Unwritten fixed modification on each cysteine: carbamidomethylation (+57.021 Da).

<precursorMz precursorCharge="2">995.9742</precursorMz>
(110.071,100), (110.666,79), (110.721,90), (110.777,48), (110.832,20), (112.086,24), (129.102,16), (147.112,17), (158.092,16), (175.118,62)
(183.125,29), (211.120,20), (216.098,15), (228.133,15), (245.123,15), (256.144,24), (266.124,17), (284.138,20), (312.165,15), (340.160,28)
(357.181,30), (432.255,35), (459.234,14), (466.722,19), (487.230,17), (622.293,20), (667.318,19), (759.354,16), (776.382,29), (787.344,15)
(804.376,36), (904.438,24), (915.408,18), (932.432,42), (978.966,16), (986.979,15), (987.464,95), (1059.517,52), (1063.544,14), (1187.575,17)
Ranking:
  RAEFYHQPWSQEAVSR | 90%
Elemental formula: C89H127N27O26
Calculated monoisotopic mass: 1989.9446 Da
Mass error: -5.4 ppm
Cleavages seen: 6 of 15
Protein's organism: Homo sapiens
Neutral mass: 1989.934 Da
Marked peaks:
110.07,imm. H
112.09,imm. R-17
158.09,y1-17
175.12,y1
211.12,b2-17
216.10,int SQ
245.12,y2-17
256.14,int PW-28
266.12,int HQ
284.14,int PW
340.16,b3-17
432.26,y4
487.23,b4-17
667.32,b5
759.35,y7-17
776.38,y7
787.34,b6-17
804.38,b6
904.44,a7
915.41,b7-17
932.43,b7
986.98,p-18^2+
987.46,p-17^2+
1059.52,y9
1187.58,y10

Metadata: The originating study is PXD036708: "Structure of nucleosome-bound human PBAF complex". Sample from Homo sapiens. PBAF (expressed in Expi293F cells) mixed 1:1 with acetylated nucleosome plus ADP-BeF3, cross-linked with DSS, acetone precipitated, reduced, alkylated, trypsin digested, C18 desalted; EASY-nLC, Q Exactive DDA, pLink2 analysis. Digestion was done with trypsin. Acquisition: HCD on Q Exactive.